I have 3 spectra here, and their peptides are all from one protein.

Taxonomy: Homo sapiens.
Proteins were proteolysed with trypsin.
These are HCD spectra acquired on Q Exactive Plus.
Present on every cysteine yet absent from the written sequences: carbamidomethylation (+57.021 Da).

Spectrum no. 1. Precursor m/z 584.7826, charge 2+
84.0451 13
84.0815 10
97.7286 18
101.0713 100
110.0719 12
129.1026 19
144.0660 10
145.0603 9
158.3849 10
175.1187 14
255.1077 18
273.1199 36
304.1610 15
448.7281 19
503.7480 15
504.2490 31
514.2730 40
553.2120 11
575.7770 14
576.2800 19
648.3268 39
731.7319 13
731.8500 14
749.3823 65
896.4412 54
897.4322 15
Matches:
1) GSQFTSKEER (near certain, 99%)
Assigned peaks: immonium E-18 84.0451; immonium K-17 84.0815; immonium Q 101.0713; b2 145.0603; y1 175.1187; b3-18 255.1077; b3 273.1199; y2 304.1610; y7^2 448.7281; y8-18^2 503.7480; y8-17^2 504.2490; p-18^2 575.7770; p-17^2 576.2800; y5 648.3268; y6 749.3823; y7 896.4412

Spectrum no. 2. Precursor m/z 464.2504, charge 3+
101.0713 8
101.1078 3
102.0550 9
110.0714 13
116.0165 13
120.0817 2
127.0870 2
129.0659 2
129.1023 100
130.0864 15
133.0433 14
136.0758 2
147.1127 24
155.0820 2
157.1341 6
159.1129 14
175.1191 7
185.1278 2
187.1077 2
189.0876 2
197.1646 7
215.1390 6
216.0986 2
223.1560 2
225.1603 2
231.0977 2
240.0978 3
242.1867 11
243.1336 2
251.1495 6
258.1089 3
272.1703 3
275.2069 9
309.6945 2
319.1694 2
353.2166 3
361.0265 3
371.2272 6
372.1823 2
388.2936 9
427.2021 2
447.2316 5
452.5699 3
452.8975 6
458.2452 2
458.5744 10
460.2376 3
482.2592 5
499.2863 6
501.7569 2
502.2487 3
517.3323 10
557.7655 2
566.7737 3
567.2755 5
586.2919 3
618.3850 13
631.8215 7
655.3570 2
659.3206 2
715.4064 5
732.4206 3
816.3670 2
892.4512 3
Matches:
1) KLEQCNTELKK (near certain, 99%)
Assigned peaks: immonium Q 101.0713; a1 101.1078; immonium E 102.0550; y1-18 129.1023; y1-17 130.0864; immonium C(cam) 133.0433; y1 147.1127; b2-17 225.1603; b2 242.1867; y2 275.2069; y5^2 309.6945; b3-18 353.2166; b3 371.2272; y3 388.2936; p-18^3 458.2452; p-17^3 458.5744; b4-17 482.2592; b4 499.2863; y8-18^2 501.7569; y8-17^2 502.2487; y4 517.3323; y9-17^2 566.7737; y5 618.3850; y10^2 631.8215; b5 659.3206; y6-17 715.4064; y6 732.4206; y7 892.4512

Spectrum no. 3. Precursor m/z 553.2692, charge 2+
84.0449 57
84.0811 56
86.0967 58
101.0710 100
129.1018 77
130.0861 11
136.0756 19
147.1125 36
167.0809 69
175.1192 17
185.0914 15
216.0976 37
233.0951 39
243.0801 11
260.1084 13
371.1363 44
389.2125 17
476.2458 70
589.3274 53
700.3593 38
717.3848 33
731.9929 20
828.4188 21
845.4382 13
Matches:
1) EMQQLSGGQK (near certain, 99%)
Assigned peaks: immonium E-18 84.0449; immonium K-17 84.0811; immonium L/I 86.0967; immonium Q 101.0710; y1-18 129.1018; y1-17 130.0861; y1 147.1125; a2 233.0951; b2-18 243.0801; b3-18 371.1363; y4 389.2125; y5 476.2458; y6 589.3274; y7-17 700.3593; y7 717.3848; y8-17 828.4188; y8 845.4382

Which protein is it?
Structural maintenance of chromosomes protein 3 (SMC3, Q9UQE7).

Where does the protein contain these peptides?
GSQFTSKEER (382-391), KLEQCNTELKK (968-978), EMQQLSGGQK (1111-1120).

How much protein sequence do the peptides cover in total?
They cover 3% of the protein, 31 of its 1217 residues.